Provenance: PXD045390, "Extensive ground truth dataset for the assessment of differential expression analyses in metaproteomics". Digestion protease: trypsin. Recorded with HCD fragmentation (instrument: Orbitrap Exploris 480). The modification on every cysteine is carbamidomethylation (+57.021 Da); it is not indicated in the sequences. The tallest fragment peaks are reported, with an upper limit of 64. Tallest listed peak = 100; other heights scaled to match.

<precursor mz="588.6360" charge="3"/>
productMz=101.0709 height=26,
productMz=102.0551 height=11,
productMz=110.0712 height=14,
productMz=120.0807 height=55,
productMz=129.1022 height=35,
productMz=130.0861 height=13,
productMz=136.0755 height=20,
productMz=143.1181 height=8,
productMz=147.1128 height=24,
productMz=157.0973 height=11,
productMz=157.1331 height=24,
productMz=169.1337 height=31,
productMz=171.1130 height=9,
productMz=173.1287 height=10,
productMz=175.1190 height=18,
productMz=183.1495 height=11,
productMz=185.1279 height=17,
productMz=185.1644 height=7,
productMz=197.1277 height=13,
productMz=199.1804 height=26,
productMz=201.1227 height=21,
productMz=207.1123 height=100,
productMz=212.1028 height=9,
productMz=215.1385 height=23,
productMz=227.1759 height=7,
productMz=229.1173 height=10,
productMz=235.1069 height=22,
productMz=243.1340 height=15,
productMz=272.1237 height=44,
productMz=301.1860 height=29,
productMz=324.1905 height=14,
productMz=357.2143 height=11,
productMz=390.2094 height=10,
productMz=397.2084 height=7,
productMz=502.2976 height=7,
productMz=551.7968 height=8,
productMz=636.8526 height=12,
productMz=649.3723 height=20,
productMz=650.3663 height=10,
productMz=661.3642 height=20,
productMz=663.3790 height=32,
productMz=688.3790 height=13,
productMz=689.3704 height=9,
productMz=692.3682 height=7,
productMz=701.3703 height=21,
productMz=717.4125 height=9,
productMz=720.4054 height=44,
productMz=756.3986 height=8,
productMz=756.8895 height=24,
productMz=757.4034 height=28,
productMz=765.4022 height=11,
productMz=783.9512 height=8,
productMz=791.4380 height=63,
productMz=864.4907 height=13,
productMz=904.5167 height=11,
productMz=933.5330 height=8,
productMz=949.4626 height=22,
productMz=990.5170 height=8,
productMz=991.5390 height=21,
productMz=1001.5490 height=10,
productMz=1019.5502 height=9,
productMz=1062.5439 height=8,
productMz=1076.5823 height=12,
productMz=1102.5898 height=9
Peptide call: SFQEAVTHFETLAGVK 99%
Modified residues: none; Molecular formula: C80H122N20O25; Precursor mass error: -1.6 ppm; Cleavages seen: 8 of 15; Measured neutral mass: 1762.886 Da
Fragment annotation:
a2+ 207.1123
Imm-F 120.0807
y1-H2O+ 129.1022
Imm-Q 101.0709
y14-NH3++ 756.8895
y1+ 147.1128
b2+ 235.1069
y13++ 701.3703
Imm-H 110.0712
y1-NH3+ 130.0861
y8+ 864.4907
y12++ 636.8526
Imm-E 102.0551
y4-NH3+ 357.2143
y14++ 765.4022
y9+ 1001.5490
y10+ 1102.5898
y7+ 717.4125
y10++ 551.7968
y14-H2O++ 756.3986
y13-H2O++ 692.3682
Likely interfering peptide: VGDLAAFDLVR/2 at m/z 588.32, with b2+ 157.0973, y1+ 175.1190, b3+ 272.1237, y4+ 502.2976, y6+ 720.4054, y7+ 791.4380, y9+ 1019.5502